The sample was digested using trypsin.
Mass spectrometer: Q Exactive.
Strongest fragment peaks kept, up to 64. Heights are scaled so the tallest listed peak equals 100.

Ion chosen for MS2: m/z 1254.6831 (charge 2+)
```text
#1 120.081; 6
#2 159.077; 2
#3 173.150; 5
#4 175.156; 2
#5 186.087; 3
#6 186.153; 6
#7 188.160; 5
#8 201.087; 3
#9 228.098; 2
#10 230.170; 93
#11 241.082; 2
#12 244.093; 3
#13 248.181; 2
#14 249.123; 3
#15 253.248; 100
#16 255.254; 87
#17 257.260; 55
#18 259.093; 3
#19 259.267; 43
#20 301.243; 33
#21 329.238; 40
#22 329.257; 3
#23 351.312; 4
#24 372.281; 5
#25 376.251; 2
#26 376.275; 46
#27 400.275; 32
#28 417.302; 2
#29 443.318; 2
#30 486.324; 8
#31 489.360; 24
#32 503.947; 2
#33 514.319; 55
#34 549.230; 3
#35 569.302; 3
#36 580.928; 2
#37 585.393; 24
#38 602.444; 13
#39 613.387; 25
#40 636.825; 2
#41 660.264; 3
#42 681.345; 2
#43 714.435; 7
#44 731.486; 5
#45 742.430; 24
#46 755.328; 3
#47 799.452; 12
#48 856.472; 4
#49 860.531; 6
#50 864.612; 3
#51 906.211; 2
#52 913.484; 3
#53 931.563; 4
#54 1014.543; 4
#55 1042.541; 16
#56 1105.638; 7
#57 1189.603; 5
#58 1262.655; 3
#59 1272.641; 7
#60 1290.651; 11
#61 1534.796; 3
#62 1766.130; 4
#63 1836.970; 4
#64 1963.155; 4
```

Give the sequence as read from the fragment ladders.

Given a precursor m/z of 1254.6831 and a charge of 2+, the neutral mass equals 2507.352 Da.

Reading the y ions from the C-terminus, with water plus a proton (19.018) as the start:
y1 376.275: +357.257 = K(+229.16)
y2 489.360: +113.085 = L/I
y3 602.444: +113.084 = L/I
y4 731.486: +129.042 = E
y5 860.531: +129.045 = E
y6 931.563: +71.032 = A
y8 1105.638: +174.075 = possibly S + S
From the last y ion to the intact peptide (MH+): 1402.72 = a gap of unknown composition

The b series goes from the N-terminus, and its starting value is a proton (1.007):
b1 329.238: +328.231 = V with the terminal +229.16
b2 400.275: +71.037 = A
b3 514.319: +114.044 = N
b4 613.387: +99.068 = V
b5 742.430: +129.043 = E
b6 799.452: +57.022 = G
b7 856.472: +57.020 = G
b? 1042.541: +186.069 = possibly W, or A + D, or E + G (order not shown)
b? 1189.603: +147.062 = F
b? 1290.651: +101.048 = T

The complement of y 1105.638 lies 113.08 from b 1290.651: L/I

Sequence with mass gaps: [TMT6plex]-VANVEGG[186.069 Da]FTL[174.075 Da]AEELLK[TMT6plex]. L = Leu or Ile.

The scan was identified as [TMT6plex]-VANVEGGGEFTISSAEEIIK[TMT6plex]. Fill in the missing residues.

186.069: GE, 186.064 by calculation
174.075: SS, 174.064 by calculation
The peptide's calculated mass is 2507.352 Da.

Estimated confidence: secure
Assigned peaks: 376.275 y1 | 489.360 y2 | 602.444 y3 | 731.486 y4 | 860.531 y5 | 931.563 y6 | 1105.638 y8 | 329.238 b1 | 400.275 b2 | 514.319 b3 | 613.387 b4 | 742.430 b5 | 799.452 b6 | 856.472 b7 | 1042.541 b9 | 1189.603 b10 | 1290.651 b11 | 1272.641 b11-18 | 301.243 a1 | 372.281 a2 | 486.324 a3 | 585.393 a4 | 714.435 a5 | 1014.543 a9 | 1262.655 a11 | 159.077 internal SA | 186.087 internal AN | 201.087 internal AE | 241.082 internal EE-18 | 244.093 internal EGG | 249.123 internal FT | 259.093 internal EE | 120.081 imm F | 230.170 cleaved tag